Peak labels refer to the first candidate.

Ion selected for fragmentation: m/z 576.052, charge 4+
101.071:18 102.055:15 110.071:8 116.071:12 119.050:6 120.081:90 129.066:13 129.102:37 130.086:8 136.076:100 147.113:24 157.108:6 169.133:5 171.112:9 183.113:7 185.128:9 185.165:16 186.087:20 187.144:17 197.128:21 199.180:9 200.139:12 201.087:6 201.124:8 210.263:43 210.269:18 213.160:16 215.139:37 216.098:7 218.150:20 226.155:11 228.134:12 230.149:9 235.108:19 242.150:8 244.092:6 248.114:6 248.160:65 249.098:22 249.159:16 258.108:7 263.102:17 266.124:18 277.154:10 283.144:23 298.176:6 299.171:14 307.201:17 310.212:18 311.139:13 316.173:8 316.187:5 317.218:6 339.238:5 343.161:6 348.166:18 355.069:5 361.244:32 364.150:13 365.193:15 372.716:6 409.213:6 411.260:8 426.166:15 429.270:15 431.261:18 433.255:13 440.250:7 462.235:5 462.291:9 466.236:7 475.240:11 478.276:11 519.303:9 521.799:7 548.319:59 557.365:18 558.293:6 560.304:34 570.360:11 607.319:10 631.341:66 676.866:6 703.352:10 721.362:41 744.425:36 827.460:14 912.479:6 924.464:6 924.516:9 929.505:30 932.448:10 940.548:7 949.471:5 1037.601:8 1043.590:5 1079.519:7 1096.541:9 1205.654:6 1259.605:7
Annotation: y1 147.113, y2 218.150, y3 317.218, y4 431.261, y5 560.304, y6 631.341, y6(2+) 316.173, y7 744.425, y7(2+) 372.716, y9 929.505, y10(2+) 521.799, y11 1205.654, y12(2+) 676.866, b2 266.124, b3 365.193, b4 478.276, b5 607.319, b6 721.362, b8 949.471, b8(2+) 475.240, b9 1096.541, b10 1259.605, y1-H2O 129.102, y1-NH3 130.086, y2-H2O 200.139, y2-NH3 201.124, b2-H2O 248.114, b2-NH3 249.098, b3-NH3 348.166, b6-H2O 703.352, b7-NH3(2+) 409.213, b8-NH3 932.448, b8-H2O(2+) 466.236, b9-NH3 1079.519, a1 101.071, int. LG 171.112, int. LA 185.128, int. VL-CO 185.165, int. GQ 186.087, int. AE 201.087, int. VL 213.160, int. EN-CO 216.098, int. NL 228.134, int. DF-CO 235.108, int. QL 242.150, int. EN 244.092, int. YL-CO 249.159, int. DF 263.102, int. YL 277.154, int. FY-CO 283.144, int. LGQ 299.171, int. FY 311.139, int. NLD 343.161, int. DFY 426.166, int. YLGQ 462.235, E immonium 102.055, H immonium 110.071, F immonium 120.081, Y immonium 136.076
Peptide candidates: {"QHVLENLDFYLGQLAENVAK": "near certain, 99%"}
Formula: C104H161N27O32 | Explained intensity: 63% | Bond coverage: 16 of 19 | Protein match: Lactate utilization protein B (lutB, O07021) | Protein's organism: Bacillus subtilis | Order not shown by the fragments: Q1-H2, L7-D8, G12-Q13

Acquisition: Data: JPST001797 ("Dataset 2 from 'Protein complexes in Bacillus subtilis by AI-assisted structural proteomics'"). Sample organism: Bacillus subtilis subsp. subtilis str. 168. The sample: strain: 168; material: cell debris (insoluble fraction); treatment: in-cell crosslinking with DSSO; fraction: SCX 6, SEC 7. Proteolysis was carried out with trypsin. Mass spectrometer: Q Exactive HF.